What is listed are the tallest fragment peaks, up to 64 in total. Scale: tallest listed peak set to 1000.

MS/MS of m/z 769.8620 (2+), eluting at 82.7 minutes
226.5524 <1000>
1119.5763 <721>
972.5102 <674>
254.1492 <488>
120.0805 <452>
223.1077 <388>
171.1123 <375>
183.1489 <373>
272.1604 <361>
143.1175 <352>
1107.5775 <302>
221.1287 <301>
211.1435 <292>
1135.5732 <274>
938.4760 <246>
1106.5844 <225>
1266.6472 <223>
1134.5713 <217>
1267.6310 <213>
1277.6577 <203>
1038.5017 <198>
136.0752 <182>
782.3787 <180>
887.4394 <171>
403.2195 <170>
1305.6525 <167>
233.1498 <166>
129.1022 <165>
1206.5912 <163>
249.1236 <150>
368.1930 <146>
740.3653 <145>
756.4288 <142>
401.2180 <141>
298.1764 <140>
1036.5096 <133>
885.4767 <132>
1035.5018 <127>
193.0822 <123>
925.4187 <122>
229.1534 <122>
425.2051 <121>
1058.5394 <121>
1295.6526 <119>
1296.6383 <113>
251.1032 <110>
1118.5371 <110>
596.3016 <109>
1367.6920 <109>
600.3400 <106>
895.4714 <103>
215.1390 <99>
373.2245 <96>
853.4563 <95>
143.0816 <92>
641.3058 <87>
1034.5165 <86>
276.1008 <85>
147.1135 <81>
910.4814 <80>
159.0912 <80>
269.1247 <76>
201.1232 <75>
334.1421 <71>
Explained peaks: 147.1135 y1+ | 596.3016 y5+ | 782.3787 y6+ | 895.4714 y7+ | 1058.5394 y8+ | 251.1032 b2+ | 129.1022 y1-H2O+ | 334.1421 b3-H2O+ | 925.4187 b7-H2O+ | 223.1077 a2+ | 120.0805 imm. F | 136.0752 imm. Y | 159.0912 imm. W
Best hit: SYTEYLWFNTSK - 0.99
Modified residues: none
Calculated monoisotopic mass: 1537.7089 Da
Explained intensity: 17%
Cleavages seen: 6 of 11
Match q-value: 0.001
Species: Fervidobacterium changbaicum
Precursor neutral mass: 1537.709 Da
Stretches of unproven order: S1-Y2, T3-E4, F8-S11

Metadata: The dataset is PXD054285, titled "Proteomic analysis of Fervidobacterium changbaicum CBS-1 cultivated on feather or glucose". Organism of origin: Fervidobacterium changbaicum. The sample: strain: CBS-1; genome: CP026721. Proteolysis was carried out with trypsin. What were the spectra measured on? Orbitrap Exploris 480.